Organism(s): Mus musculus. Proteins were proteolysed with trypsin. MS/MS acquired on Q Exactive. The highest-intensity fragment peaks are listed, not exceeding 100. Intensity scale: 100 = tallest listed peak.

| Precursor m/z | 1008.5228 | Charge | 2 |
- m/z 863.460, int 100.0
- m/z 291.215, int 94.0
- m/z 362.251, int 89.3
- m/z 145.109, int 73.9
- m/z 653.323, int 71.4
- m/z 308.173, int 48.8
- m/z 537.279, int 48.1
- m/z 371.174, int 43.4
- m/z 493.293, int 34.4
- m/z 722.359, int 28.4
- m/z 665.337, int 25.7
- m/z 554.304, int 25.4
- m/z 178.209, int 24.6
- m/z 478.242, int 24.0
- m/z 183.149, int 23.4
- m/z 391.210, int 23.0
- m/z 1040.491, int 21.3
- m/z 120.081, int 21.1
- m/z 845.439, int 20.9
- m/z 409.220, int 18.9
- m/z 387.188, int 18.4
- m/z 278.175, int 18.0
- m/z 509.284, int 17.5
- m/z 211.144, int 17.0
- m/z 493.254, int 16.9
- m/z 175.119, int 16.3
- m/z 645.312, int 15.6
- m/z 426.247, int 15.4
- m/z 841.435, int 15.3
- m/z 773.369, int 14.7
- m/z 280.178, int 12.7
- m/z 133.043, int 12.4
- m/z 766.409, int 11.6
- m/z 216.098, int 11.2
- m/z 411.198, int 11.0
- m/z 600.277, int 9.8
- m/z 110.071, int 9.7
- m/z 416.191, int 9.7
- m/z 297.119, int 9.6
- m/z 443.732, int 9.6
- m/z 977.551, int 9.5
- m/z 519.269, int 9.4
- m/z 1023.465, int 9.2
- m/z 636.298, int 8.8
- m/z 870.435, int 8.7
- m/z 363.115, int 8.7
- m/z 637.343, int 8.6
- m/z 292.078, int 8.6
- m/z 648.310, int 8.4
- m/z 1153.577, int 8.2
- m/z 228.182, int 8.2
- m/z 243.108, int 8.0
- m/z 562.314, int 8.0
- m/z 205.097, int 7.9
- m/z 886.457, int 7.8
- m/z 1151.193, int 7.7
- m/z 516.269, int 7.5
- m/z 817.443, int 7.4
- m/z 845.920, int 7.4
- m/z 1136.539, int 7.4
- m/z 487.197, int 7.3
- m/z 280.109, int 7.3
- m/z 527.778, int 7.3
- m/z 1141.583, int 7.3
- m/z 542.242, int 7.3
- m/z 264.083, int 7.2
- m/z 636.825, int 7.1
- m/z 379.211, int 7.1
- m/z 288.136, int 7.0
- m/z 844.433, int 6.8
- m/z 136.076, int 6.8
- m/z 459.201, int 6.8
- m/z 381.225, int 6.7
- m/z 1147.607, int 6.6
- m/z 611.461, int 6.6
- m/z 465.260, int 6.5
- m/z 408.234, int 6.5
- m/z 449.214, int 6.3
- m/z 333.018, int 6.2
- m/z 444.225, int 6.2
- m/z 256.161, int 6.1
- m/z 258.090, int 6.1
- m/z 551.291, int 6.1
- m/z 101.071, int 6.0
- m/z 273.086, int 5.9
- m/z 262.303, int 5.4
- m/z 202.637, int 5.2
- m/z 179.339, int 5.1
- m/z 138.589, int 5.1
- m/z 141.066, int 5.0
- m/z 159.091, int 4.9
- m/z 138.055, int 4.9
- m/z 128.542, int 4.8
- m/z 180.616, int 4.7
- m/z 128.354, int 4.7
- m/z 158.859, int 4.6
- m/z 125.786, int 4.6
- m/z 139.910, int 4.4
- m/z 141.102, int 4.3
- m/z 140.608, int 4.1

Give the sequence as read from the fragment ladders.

Converting the precursor at m/z 1008.5228 (2+) to neutral mass gives 2015.031 Da.

The y series goes from the C-terminus, and its starting value is water plus a proton (19.018):
y1 291.215: +272.197 = K(+144.10)
y2 362.251: +71.036 = A
y3 493.293: +131.042 = M
y4 653.323: +160.030 = C(+57.02)
y5 766.409: +113.086 = L/I
y6 863.460: +97.051 = P
y? 1147.607: +284.147 = a gap, perhaps F + H, or Q + R
Subtracting the last y ion from MH+: 868.43 = a gap, not read here

For the b series, read from the N-terminus and start from a proton (1.007):
b1 308.173: +307.166 = Y with the terminal +144.10
b2 409.220: +101.047 = T
b3 537.279: +128.059 = Q
b4 665.337: +128.058 = Q
b5 722.359: +57.022 = G
b? 1040.491: +318.132 = a gap, not read here
b? 1153.577: +113.086 = L/I

Joining the ladders at b 722.359 and y 1147.607: 147.08 = F
Joining the ladders at b 1040.491 and y 1147.607: 171.05 = a gap, perhaps G + N

That gives [+144.1021]-YTQQGF[gap 171.05]LPLC[+57.0215]MAK[+144.1021]; these steps do not settle the rest. Read L as L or I.

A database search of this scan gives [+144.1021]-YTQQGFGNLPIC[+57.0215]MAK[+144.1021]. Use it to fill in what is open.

The gap of 171.05 is GN, calculated 171.064.
The peptide's calculated mass is 2015.021 Da.

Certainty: 90%
Assignments: y1 (291.215), y2 (362.251), y3 (493.293), y4 (653.323), y5 (766.409), y6 (863.460), y9 (1147.607), b1 (308.173), b2 (409.220), b3 (537.279), b4 (665.337), b5 (722.359), b8 (1040.491), b9 (1153.577), y4-NH3 (636.298), b2-H2O (391.210), b3-H2O (519.269), b4-NH3 (648.310), b8-NH3 (1023.465), b9-NH3 (1136.539), a1 (280.178), a2 (381.225), a3 (509.284), a4 (637.343), int(LP-CO) (183.149), int(GF) (205.097), int(LP) (211.144), int(C[+57.0215]M-CO) (264.083), int(C[+57.0215]M) (292.078), int(C[+57.0215]MA) (363.115), int(PIC[+57.0215]) (371.174), immonium Q (101.071), immonium F (120.081), immonium C(cam) (133.043), immonium Y (136.076), intact tag (145.109)